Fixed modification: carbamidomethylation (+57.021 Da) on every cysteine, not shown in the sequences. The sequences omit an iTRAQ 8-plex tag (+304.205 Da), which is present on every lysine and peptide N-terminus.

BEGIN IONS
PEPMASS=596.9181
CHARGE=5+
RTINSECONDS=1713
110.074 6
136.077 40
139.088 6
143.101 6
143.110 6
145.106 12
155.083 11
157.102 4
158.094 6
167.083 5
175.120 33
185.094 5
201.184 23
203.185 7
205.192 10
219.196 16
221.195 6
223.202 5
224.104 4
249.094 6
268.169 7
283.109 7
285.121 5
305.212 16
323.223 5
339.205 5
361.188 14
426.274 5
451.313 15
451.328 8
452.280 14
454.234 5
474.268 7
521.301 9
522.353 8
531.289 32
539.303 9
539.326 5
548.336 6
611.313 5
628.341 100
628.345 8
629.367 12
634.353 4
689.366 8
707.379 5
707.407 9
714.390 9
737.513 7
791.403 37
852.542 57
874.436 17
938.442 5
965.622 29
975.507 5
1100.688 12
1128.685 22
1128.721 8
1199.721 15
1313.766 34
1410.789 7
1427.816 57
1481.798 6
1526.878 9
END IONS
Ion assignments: 175.120 y1+ | 361.188 y3+ | 474.268 y4+ | 531.289 y5+ | 628.341 y6+ | 791.403 y7+ | 938.442 y8+ | 737.513 b1+ | 852.542 b2+ | 965.622 b3+ | 1128.685 b4+ | 1199.721 b5+ | 1313.766 b6+ | 1427.816 b7+ | 1526.878 b8+ | 158.094 y1-NH3+ | 611.313 y6-NH3+ | 874.436 y8-CH4SO+ | 1410.789 b7-NH3+ | 1100.688 a4+ | 155.083 internal PG | 339.205 internal PGIA | 136.077 imm Y | 305.212 tag ion
Candidates, best first:
#1 KDLYANNVLSGGTTM[Oxidation]YPGIADR | confident
Formula: C116[13C]14H210N34[15N]2O41S
Explained intensity: 65%

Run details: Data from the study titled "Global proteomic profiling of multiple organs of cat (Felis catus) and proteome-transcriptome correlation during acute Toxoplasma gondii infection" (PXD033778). The sample material stems from Felis catus. Experimental condition: time: 7 days post-infection. Digestion enzyme: trypsin. Source instrument: TripleTOF 5600.